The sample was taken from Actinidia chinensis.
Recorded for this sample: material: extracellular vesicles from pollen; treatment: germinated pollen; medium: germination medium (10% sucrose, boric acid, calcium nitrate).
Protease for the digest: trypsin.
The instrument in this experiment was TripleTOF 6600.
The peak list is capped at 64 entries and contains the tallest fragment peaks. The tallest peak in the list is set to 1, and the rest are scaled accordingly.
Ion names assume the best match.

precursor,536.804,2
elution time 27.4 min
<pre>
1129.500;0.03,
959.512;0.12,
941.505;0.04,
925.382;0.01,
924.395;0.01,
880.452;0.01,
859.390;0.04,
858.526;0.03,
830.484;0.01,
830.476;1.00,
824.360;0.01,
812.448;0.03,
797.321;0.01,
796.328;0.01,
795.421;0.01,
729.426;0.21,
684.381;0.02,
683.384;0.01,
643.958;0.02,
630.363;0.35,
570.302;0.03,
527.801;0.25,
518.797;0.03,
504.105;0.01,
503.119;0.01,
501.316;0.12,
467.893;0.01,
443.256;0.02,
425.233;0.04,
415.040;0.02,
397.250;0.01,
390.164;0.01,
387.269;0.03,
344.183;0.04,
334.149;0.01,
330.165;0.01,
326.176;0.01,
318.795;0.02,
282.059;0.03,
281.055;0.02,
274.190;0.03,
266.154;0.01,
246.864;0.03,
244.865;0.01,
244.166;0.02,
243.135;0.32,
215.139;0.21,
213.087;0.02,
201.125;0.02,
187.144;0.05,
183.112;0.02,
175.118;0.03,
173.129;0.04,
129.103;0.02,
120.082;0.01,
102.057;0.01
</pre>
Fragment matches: 175.12 -> y1 +R | 274.19 -> y2 +V | 387.27 -> y3 +L | 501.32 -> y4 +N | 830.48 -> y7 +SEL | 959.51 -> y8 +E | 243.14 -> b2 +LE | 330.17 -> b3 +S | 812.45 -> y7-H2O | 941.51 -> y8-H2O | 215.14 -> a2 | 527.80 -> prec-H2O^2
Candidate: LESELNLVR
Match probability: 0.98
PTMs: none | Formula: C46H81N13O16 | Theoretical neutral mass: 1071.5924 Da | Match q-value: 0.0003 | Protein match: Transcription factor like (CEY00_Acc13890, A0A2R6QXK3) | Protein positions: 82-90